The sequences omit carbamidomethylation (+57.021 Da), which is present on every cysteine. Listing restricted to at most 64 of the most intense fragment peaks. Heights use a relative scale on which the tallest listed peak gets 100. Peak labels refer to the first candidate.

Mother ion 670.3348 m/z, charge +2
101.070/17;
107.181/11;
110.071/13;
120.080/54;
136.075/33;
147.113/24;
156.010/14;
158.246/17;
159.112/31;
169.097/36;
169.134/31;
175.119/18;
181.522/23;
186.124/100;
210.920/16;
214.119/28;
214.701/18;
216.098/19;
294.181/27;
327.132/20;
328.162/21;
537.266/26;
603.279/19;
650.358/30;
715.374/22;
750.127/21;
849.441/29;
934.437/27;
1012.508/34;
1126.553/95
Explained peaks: 147.113 is y1 +K, 294.181 is y2 +F, 537.266 is y4 +QD, 650.358 is y5 +L, 849.441 is y7 +QA, 1012.508 is y8 +Y, 1126.553 is y9 +N, 214.119 is b2 +NV, 328.162 is b3 +N, 186.124 is a2, 101.070 is Imm-Q, 120.080 is Imm-F, 136.075 is Imm-Y
First choice: NVNYQALQDFK (firm)
Elemental formula: C60H90N16O19
Monoisotopic mass: 1338.6568 Da
Explained intensity: 59%
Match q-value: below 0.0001
Source protein: Transmembrane protein (TGME49_205360, S8GDT3)
Location: 463-473
Organism: Toxoplasma gondii
Observed mass: 1338.655 Da
Stretches of unproven order: N1-V2, Q5-A6, Q8-D9

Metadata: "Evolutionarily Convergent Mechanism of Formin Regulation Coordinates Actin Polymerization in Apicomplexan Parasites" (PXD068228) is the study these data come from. Species sampled: Toxoplasma gondii ME49. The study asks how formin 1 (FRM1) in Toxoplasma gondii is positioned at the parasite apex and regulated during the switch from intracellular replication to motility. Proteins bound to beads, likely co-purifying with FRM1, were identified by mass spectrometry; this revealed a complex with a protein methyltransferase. Experimental condition: strain: ME49; extract: in-gel tryptic digest. Digest: trypsin. The data come from Orbitrap Eclipse.